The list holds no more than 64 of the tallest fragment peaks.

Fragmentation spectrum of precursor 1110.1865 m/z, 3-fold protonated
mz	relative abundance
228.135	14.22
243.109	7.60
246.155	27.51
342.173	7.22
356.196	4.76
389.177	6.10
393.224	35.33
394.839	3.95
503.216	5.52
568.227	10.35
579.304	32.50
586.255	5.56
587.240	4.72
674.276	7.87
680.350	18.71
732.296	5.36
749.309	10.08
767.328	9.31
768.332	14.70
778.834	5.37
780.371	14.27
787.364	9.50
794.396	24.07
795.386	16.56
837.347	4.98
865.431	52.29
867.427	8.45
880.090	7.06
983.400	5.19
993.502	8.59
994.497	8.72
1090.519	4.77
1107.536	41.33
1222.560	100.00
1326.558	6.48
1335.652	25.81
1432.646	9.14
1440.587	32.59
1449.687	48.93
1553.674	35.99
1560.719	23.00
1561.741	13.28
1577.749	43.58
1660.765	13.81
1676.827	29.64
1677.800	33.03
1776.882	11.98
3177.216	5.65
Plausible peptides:
- TTGENTYTDTQNNLVVQNLDNQANTWFAR: confident, 99%
Formula: C141H214N42O52 | Precursor error: -0.5 ppm | Protein: TonB-dependent receptor (Fjoh_4785, A5FAJ0) | Location: 667-695 | Residues whose order the peaks leave open: T1-N5, T6-Y7, T8-D9, T10-N12, A28-R29
Peak labels:
| m/z | ion |
|---|---|
| 246.155 | y(2) |
| 393.224 | y(3) |
| 579.304 | y(4) |
| 680.350 | y(5) |
| 794.396 | y(6) |
| 865.431 | y(7) |
| 993.502 | y(8) |
| 1107.536 | y(9) |
| 1222.560 | y(10) |
| 1335.652 | y(11) |
| 1449.687 | y(12) |
| 1577.749 | y(13) |
| 1676.827 | y(14) |
| 503.216 | b(5) |
| 767.328 | b(7) |
| 983.400 | b(9) |
| 1326.558 | b(12) |
| 1440.587 | b(13) |
| 1553.674 | b(14) |
| 1090.519 | y(9)-NH3 |
| 1432.646 | y(12)-NH3 |
| 1560.719 | y(13)-NH3 |
| 780.371 | y(13)-H2O²⁺ |
| 586.255 | b(6)-H2O |
| 587.240 | b(6)-NH3 |
| 749.309 | b(7)-H2O |
| 228.135 | int(NL) |
| 243.109 | int(QN) |
| 356.196 | int(QNL) |
| 994.497 | y(8) iso1 |

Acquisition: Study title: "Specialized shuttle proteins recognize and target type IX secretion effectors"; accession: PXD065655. Sampled organism(s): Flavobacterium johnsoniae. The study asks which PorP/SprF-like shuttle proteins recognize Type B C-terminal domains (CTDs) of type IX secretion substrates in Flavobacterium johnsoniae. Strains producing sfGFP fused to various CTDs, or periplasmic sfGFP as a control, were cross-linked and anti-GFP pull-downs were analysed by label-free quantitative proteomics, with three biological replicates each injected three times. For digestion, trypsin was used. Instrument = Q Exactive Plus. Multiply charged fragments may be listed at their singly charged m/z, since the data were charge-deconvoluted.